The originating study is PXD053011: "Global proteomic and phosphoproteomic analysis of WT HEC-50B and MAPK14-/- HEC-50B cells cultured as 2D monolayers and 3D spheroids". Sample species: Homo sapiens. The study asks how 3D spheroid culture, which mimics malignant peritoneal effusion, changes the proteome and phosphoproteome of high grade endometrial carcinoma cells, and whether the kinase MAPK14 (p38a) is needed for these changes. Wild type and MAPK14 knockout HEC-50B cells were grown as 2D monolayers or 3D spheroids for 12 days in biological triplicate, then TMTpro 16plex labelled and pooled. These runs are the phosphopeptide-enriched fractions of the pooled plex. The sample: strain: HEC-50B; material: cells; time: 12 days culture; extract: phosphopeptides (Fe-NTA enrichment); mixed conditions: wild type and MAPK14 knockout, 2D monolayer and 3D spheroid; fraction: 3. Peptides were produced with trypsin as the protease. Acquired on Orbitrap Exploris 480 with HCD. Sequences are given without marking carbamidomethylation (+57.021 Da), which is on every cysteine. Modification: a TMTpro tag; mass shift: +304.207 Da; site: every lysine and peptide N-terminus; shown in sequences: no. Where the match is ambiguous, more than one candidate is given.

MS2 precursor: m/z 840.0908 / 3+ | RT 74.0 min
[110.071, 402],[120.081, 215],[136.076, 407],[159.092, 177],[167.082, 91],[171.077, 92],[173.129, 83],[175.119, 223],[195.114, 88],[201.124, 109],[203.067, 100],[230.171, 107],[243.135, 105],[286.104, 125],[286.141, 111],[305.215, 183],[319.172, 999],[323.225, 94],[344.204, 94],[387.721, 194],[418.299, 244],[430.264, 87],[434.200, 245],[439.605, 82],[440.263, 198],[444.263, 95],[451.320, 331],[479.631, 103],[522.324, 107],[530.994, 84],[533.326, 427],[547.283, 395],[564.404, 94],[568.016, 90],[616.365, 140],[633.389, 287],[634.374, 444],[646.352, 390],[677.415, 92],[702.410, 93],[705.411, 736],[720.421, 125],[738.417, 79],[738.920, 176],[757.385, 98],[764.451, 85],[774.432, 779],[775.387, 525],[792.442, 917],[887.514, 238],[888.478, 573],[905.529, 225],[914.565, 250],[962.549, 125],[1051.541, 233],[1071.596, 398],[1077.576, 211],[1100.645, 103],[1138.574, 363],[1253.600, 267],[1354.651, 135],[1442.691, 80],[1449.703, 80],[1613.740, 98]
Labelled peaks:
175.119: y1 +R
319.172: y3 +GS
434.200: y4 +D
547.283: y5 +L
646.352: y6 +V
888.478: y8 +IE
1051.541: y9 +Y
1138.574: y10 +S
1253.600: y11 +D
1354.651: y12 +T
1613.740: y15 +GDS
418.299: b1 +I
533.326: b2 +D
634.374: b3 +T
705.411: b4 +A
792.442: b5 +S
905.529: b6 +L
962.549: b7 +G
1077.576: b8 +D
757.385: y7-H2O
616.365: b3-H2O
774.432: b5-H2O
887.514: b6-H2O
1449.703: b12-H2O
677.415: a4
764.451: a5
173.129: int. SL-CO
201.124: int. SL
203.067: int. DS
243.135: int. IE
286.141: int. LGD
136.076: immonium Y
305.215: tag ion
Hits:
#1 IDTASLGDSTDSYIEVLDGSR (99%)
PTMs: only the fixed ones; Formula: C100[13C]7H173N25[15N]2O42; Precursor error: +3.9 ppm; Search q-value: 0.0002; Protein: Transcription elongation factor SPT6 (SUPT6H, Q7KZ85); Location: 1037-1057; Neutral mass: 2517.251 Da; Residues whose order the peaks leave open: I14-E15, G19-S20